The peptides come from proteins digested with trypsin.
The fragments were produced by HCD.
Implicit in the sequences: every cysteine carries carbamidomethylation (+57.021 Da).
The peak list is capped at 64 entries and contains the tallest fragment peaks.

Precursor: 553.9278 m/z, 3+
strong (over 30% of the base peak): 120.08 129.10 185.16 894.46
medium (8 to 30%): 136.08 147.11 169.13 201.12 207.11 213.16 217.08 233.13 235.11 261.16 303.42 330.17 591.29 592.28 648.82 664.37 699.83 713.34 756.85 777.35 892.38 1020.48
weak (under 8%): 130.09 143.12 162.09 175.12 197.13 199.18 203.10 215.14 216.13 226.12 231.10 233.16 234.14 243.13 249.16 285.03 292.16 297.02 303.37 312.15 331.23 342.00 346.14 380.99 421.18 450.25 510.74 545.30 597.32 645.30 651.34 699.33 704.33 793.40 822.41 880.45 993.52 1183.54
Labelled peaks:
mz,ion
147.11,y1 +K
261.16,y2 +N
421.18,y3 +C
591.29,y5 +GL
777.35,y7 +GE
892.38,y8 +D
1020.48,y9 +K
510.74,y9++
1183.54,y10 +Y
592.28,y10++
648.82,y11++ +L
713.34,y12++ +E
756.85,y13++ +S
235.11,b2 +FS
129.10,y1-H2O
130.09,y1-NH3
704.33,y12-H2O++
346.14,b3-H2O
207.11,a2
215.14,int EL-CO
243.13,int EL
292.16,int YK
312.15,int SEL-H2O
330.17,int SEL
120.08,F immonium
136.08,Y immonium
Peptide: FSELYKDGEGLCNK (confident, 99%)
PTMs: only the fixed ones
Elemental formula: C72H110N18O25S
Monoisotopic mass: 1658.7610 Da
Mass error: +0.3 ppm
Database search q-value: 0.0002